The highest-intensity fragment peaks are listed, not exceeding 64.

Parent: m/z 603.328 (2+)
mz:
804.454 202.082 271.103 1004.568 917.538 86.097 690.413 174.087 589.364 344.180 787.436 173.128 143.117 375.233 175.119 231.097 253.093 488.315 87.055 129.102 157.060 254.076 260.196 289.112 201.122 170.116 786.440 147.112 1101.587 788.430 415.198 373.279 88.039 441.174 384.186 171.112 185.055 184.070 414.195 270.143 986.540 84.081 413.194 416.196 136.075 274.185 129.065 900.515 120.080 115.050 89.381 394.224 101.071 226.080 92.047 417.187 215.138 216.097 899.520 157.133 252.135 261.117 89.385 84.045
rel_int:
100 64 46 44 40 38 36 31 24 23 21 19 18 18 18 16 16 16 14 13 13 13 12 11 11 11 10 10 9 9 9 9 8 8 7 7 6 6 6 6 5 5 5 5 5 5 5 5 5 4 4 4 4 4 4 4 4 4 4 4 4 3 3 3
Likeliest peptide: NSSINTTLTVR
Match confidence: 0.50
Alternatives: NSSINTTITVR (0.50)
I/L variants: identical fragment masses.
Measured neutral mass: 1204.641 Da
Marked peaks for the first candidate:
y1	175.119
y2	274.185
y3	375.233
y4	488.315
y5	589.364
y6	690.413
y7	804.454
y8	917.538
y9	1004.568
b2	202.082
b3	289.112
y7-H2O	786.440
y8-H2O	899.520
y8-NH3	900.515
b2-H2O	184.070
b2-NH3	185.055
b3-H2O	271.103
b4-H2O	384.186
a1	87.055
a2	174.087
a3	261.117
int(SI-CO)	173.128
int(SI)	201.122
int(TL)	215.138
int(NT)	216.097
imm(L/I)	86.097

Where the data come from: Sample details: organism: bacterioplankton community (unclassified bacteria); material: seawater, 0.2-3 µm filter fraction (free-living bacteria); setting: coastal North Sea, 1 m depth, spring phytoplankton bloom; time: sampling day 7; time of day: 9 pm (late); fraction: gel slice 19. Digestion of the proteins employed trypsin. Measured on Q Exactive (HCD).